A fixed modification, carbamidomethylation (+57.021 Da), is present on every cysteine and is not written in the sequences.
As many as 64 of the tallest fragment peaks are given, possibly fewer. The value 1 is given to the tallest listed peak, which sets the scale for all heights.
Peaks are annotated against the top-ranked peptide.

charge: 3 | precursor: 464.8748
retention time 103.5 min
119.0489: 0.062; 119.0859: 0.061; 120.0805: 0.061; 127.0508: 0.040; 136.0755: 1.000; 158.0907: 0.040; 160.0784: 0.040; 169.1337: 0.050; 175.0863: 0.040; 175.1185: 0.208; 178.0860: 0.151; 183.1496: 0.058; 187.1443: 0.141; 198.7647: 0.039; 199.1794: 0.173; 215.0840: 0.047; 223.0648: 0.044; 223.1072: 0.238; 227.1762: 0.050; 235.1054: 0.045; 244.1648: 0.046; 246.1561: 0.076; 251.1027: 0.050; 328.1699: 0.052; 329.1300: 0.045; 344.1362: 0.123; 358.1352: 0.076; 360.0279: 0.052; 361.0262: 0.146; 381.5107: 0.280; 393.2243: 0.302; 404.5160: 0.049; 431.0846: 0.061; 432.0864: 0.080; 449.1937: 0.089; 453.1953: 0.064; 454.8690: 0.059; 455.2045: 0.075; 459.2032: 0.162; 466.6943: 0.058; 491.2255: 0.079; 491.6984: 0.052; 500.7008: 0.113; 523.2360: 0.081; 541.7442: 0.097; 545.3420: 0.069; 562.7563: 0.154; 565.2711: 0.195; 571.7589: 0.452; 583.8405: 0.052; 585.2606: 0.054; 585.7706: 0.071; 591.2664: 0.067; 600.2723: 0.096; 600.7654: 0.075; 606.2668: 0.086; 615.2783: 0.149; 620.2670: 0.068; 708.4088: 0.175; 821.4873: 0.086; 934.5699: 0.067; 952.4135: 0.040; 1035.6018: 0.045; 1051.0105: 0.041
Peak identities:
y1 +R 175.1185
y2 +A 246.1561
y3 +F 393.2243
y5 +GD 565.2711
y8²⁺ +SE(ca)L 466.6943
y9²⁺ +I 523.2360
y10²⁺ +P 571.7589
y10³⁺ 381.5107
y11²⁺ +S 615.2783
b2 +YS 251.1027
y1-NH3 158.0907
y4-NH3 491.2255
y10-H2O²⁺ 562.7563
y11-H2O²⁺ 606.2668
a2 223.1072
p-NH3³⁺ 459.2032
imm. F 120.0805
imm. Y 136.0755
Peptide: YSPISELGDFAR + a calcium ion in place of two protons (+37.947 Da) (site open)
Chance of being right: 90%
Organism: Bacillus atrophaeus
Observed mass: 1391.603 Da

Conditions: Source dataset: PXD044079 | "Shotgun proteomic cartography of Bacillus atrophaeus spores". Organism of origin: Bacillus atrophaeus ATCC 9372. Experimental condition: strain: ATCC 9372; material: spores; extract: SDS-PAGE single band, trypsin digest. The sample was digested using trypsin. Data were collected on Q Exactive HF.